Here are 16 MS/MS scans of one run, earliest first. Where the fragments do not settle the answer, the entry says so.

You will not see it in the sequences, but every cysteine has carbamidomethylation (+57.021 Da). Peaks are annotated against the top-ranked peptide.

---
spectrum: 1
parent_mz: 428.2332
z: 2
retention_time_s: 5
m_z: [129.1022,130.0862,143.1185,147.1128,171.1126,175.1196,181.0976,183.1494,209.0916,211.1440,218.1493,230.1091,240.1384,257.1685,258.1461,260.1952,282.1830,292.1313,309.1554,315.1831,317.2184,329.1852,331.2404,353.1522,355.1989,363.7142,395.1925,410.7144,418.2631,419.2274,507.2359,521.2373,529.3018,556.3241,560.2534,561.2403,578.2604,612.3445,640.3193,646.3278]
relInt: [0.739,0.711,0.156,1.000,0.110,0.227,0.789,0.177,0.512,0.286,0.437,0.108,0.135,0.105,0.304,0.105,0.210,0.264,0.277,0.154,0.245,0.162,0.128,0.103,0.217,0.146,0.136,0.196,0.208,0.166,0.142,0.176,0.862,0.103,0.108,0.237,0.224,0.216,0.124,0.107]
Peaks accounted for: none made
Candidates, best first: unknown

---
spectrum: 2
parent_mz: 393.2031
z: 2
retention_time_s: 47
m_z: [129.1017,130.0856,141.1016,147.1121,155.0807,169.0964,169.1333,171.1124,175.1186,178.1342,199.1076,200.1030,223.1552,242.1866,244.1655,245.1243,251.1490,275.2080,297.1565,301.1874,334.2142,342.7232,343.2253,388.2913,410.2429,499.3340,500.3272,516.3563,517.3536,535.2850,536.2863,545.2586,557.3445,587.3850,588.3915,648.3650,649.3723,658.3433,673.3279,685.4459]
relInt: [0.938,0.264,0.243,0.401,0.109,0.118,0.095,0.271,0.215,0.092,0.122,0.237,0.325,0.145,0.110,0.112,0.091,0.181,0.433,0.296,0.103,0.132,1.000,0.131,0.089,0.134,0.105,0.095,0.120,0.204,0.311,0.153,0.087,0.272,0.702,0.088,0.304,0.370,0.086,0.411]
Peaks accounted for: none made
Candidates, best first: unassigned

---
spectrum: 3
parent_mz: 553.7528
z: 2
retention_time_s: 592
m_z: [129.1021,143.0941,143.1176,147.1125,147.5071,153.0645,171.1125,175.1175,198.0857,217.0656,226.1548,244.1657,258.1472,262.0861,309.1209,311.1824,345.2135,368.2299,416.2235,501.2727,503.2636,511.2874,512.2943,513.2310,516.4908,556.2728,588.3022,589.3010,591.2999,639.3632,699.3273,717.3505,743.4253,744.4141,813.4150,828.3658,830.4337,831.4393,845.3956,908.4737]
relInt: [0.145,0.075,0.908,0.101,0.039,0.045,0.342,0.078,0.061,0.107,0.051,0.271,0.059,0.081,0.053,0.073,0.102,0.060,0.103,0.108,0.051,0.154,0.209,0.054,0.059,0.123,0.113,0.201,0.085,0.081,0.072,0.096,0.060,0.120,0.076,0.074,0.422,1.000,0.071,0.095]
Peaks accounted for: none made
Candidates, best first: no peptide assigned

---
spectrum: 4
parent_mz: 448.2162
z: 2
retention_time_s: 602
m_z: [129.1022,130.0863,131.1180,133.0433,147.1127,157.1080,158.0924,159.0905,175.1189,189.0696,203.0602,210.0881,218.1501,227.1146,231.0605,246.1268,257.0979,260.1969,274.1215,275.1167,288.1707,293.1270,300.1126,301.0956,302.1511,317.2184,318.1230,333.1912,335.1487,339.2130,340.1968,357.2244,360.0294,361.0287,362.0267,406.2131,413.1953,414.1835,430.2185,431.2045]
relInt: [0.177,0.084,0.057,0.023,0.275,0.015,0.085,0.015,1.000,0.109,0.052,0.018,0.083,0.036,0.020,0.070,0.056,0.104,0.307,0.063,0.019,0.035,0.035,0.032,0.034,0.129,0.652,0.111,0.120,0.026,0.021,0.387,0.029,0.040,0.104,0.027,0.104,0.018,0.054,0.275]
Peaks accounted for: none made
Candidates, best first: none found

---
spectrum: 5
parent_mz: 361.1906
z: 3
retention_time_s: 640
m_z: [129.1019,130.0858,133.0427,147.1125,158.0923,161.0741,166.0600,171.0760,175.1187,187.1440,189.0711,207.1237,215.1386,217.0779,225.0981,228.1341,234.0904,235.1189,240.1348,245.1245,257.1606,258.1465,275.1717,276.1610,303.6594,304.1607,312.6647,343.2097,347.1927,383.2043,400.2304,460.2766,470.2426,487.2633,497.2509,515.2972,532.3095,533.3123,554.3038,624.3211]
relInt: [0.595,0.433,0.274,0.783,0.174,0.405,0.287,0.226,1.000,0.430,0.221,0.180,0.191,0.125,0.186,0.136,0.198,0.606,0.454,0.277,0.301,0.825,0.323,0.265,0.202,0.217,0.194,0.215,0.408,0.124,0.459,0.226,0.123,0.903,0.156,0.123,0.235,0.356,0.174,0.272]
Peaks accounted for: none made
Candidates, best first: unassigned

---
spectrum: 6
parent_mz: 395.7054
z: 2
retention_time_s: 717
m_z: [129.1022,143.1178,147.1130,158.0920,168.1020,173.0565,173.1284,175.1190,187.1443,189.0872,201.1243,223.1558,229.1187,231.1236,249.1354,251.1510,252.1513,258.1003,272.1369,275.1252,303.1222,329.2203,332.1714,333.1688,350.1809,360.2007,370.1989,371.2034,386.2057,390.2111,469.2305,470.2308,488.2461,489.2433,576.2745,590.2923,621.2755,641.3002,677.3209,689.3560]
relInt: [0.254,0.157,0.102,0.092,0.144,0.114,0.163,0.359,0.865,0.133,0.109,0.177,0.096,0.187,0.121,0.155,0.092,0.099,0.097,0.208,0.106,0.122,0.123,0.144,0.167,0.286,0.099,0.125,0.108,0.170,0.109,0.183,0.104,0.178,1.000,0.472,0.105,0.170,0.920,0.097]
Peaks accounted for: y1 +R 175.1190, y3 +AN 360.2007, y4 +E 489.2433, y5 +T 590.2923, y6 +S 677.3209, b2 +IS 201.1243, y1-NH3 158.0920, y2-NH3 272.1369, a2 173.1284
Candidates, best first:
* ISTEANR (probable)
Mass error: -2.3 ppm
Bonds covered: 5 of 6
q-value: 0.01
Stretches of unproven order: A5-N6

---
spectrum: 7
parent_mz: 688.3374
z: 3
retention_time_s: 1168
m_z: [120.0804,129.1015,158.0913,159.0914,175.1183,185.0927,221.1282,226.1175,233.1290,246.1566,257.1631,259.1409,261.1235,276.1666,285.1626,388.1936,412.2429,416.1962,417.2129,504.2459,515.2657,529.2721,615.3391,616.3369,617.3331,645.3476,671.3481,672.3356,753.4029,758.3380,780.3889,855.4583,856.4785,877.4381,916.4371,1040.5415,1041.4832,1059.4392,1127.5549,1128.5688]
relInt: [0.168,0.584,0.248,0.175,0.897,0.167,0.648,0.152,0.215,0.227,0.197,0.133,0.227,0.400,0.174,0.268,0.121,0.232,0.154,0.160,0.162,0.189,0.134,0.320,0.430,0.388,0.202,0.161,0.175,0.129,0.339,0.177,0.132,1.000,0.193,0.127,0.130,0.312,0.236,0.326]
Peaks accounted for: none made
Candidates, best first: unidentified

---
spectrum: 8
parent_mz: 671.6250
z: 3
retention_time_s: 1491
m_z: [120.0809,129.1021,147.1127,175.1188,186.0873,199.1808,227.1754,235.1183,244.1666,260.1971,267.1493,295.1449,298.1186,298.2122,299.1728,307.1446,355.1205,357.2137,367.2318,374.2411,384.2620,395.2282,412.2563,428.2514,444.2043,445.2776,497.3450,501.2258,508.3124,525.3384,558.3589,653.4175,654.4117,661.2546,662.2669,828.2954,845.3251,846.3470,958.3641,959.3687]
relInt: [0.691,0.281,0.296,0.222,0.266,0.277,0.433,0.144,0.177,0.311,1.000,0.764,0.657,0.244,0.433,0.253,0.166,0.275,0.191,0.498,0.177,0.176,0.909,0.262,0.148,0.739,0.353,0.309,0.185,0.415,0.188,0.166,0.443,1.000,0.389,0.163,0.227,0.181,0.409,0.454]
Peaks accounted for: none made
Candidates, best first: unidentified

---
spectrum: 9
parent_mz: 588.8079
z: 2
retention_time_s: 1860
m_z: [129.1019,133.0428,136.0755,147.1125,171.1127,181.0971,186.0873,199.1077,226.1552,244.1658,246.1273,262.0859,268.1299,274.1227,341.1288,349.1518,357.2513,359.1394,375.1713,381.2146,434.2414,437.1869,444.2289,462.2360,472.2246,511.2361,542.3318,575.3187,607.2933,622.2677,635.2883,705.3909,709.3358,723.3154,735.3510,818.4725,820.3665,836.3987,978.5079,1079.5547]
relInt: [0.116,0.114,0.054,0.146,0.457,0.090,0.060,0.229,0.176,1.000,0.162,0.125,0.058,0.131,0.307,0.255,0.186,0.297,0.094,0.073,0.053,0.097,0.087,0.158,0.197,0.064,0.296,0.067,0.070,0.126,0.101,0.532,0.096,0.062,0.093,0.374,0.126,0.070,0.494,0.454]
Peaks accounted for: none made
Candidates, best first: unknown

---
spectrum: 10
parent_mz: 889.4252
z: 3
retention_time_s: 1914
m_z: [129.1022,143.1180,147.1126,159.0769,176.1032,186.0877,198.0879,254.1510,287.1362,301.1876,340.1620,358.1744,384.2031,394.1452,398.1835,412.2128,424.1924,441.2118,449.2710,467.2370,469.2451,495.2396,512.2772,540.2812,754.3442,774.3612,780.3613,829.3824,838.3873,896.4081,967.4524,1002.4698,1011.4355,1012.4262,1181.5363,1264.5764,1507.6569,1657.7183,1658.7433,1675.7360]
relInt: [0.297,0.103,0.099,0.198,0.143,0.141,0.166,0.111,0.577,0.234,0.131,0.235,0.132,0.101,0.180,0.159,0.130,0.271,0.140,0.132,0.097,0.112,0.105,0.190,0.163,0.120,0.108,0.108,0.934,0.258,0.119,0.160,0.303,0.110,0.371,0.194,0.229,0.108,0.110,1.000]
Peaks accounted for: none made
Candidates, best first: unassigned

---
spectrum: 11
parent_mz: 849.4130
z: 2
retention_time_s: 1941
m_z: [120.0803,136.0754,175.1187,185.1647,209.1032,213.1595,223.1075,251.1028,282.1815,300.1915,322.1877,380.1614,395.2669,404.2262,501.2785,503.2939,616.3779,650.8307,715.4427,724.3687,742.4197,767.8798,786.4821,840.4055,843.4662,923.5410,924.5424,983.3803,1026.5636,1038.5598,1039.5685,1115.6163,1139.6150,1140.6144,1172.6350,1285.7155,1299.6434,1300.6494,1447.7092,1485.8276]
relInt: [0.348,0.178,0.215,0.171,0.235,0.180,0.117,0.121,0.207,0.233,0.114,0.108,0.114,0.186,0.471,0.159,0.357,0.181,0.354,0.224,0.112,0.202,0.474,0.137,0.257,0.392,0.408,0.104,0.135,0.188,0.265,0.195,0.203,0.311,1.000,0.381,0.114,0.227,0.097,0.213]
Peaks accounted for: none made
Candidates, best first: unidentified

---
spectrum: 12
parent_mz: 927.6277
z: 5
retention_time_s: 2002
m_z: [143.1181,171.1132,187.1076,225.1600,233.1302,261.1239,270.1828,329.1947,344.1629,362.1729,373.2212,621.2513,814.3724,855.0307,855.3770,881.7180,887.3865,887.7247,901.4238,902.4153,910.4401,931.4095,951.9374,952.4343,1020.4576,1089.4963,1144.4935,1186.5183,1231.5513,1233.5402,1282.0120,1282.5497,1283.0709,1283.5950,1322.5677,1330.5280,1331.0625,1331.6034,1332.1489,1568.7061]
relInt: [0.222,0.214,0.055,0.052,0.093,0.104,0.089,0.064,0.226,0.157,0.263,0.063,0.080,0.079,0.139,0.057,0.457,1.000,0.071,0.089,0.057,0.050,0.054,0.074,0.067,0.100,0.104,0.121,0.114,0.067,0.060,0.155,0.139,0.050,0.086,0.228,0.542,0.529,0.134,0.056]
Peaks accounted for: none made
Candidates, best first: none found

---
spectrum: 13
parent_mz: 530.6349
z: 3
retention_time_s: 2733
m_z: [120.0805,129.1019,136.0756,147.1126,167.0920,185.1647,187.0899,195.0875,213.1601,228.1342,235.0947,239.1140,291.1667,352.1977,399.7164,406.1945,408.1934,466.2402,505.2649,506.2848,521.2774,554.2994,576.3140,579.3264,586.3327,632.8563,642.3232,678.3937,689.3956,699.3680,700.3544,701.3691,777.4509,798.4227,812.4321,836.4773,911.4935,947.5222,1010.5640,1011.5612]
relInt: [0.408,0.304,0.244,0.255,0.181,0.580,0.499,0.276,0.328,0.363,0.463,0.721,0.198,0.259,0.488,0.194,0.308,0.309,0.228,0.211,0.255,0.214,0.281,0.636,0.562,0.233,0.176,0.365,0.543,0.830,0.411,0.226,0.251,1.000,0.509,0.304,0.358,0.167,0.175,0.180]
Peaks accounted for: none made
Candidates, best first: not identified

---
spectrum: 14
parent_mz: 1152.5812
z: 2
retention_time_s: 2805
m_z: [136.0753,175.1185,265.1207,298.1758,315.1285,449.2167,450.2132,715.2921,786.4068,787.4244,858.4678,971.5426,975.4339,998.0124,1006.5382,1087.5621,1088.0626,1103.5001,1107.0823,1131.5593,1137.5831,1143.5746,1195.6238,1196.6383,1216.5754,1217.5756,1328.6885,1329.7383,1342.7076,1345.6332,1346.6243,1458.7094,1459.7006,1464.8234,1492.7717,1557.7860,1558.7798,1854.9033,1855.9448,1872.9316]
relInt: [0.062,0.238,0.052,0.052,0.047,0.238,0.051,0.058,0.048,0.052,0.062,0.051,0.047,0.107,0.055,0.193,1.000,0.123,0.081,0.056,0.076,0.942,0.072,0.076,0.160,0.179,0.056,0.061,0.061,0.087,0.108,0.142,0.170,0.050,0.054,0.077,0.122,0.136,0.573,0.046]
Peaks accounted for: none made
Candidates, best first: unknown

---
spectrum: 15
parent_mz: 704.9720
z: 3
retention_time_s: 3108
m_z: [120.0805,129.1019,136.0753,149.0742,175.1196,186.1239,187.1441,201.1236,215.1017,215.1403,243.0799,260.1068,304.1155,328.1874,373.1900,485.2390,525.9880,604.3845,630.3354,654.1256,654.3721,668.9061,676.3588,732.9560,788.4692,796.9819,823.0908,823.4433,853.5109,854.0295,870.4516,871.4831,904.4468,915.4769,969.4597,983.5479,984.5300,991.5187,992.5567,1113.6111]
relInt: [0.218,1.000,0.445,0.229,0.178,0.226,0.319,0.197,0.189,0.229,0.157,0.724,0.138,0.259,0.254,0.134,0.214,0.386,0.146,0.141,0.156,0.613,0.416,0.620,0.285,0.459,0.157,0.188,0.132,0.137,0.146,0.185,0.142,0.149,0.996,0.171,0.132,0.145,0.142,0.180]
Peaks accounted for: none made
Candidates, best first: no confident match

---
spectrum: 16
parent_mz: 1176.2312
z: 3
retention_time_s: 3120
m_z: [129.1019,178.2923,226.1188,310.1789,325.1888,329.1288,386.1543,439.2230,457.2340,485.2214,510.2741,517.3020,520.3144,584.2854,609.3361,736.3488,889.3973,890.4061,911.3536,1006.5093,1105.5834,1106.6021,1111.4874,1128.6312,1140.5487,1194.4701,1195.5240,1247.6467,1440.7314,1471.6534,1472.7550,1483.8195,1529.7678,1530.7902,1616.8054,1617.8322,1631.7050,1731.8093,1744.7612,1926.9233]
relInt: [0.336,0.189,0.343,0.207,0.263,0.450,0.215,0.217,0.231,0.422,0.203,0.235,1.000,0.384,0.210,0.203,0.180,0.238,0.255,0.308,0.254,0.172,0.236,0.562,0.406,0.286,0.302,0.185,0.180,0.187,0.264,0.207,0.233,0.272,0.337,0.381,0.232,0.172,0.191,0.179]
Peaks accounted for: none made
Candidates, best first: not identified
Part of the spectrum fits: CPAGVVPACHNSEDTVTISGPQAAVNEFVEQLK/3 at m/z 1175.56, with b3 329.1288, b5 485.2214, y4 517.3020, b6 584.2854, y9 1105.5834

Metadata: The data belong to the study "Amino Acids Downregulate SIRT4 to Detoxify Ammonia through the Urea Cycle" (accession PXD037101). Taxon: Mus musculus. Conditions of this sample: material: liver; extract: carbamyl-lysine peptide immunoenrichment. Cleaved with trypsin. Spectra were acquired by HCD fragmentation; the instrument was Orbitrap Fusion Lumos.